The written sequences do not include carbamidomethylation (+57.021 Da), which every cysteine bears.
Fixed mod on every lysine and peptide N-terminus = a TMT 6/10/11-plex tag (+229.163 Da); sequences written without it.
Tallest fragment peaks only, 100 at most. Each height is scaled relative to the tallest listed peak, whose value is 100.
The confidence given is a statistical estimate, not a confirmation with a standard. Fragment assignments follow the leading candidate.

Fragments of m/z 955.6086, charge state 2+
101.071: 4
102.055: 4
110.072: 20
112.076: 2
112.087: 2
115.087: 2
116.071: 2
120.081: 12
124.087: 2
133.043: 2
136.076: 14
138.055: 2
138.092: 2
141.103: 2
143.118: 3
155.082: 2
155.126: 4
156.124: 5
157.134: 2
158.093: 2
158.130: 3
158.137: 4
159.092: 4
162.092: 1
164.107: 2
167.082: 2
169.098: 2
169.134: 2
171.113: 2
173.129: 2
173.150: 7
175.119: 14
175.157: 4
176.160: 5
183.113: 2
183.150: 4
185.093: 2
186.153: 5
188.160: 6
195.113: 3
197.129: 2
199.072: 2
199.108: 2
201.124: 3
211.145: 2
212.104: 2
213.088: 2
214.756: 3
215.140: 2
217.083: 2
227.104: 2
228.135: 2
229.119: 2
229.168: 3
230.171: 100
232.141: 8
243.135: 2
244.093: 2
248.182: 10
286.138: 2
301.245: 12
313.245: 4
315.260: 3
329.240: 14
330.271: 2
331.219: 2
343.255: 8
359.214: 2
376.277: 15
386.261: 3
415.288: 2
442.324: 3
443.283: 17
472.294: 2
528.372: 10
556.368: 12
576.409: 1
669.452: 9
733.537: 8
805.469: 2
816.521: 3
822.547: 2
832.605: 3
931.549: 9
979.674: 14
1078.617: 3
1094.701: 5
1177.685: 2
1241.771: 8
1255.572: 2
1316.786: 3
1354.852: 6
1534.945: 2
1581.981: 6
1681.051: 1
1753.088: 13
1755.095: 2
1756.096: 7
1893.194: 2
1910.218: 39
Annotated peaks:
y1: 376.277
y2: 733.537
y3: 832.605
y4: 979.674
y5: 1094.701
y6: 1241.771
y7: 1354.852
y9: 1581.981
b1: 329.240
b2: 443.283
b3: 556.368
b4: 669.452
b5: 816.521
b6: 931.549
b7: 1078.617
b8: 1177.685
b9: 1534.945
a1: 301.245
a2: 415.288
a3: 528.372
precursor: 1910.218
F immonium: 120.081
tag ion: 230.171
First choice: VNILFDFVKK
Est. probability: 99%
PTMs: only the fixed ones
Chemical formula: C84[13C]12H155N16[15N]3O20
Precursor error: +0.9 ppm
Intensity explained: 53%
Bonds covered: 9 of 9
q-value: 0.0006
Order not fixed by the main ion series: none

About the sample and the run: Organism(s): Homo sapiens. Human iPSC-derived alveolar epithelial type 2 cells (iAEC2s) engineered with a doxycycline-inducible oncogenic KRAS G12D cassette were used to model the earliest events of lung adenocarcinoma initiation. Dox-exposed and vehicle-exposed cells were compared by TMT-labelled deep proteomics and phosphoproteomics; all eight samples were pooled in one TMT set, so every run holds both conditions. Recorded for this sample: strain: iPSC line with NKX2-1 GFP and SFTPC tdTomato reporters; material: iPSC-derived alveolar epithelial type 2 cells; genotype: doxycycline-inducible KRAS G12D in AAVS1; extract: whole proteome; tmt mix: doxycycline vs vehicle. Protease for the digest: trypsin. Measurements were performed with Q Exactive HF-X as the instrument. Fragment m/z values are singly charged equivalents where a charge could be assigned, and as recorded otherwise.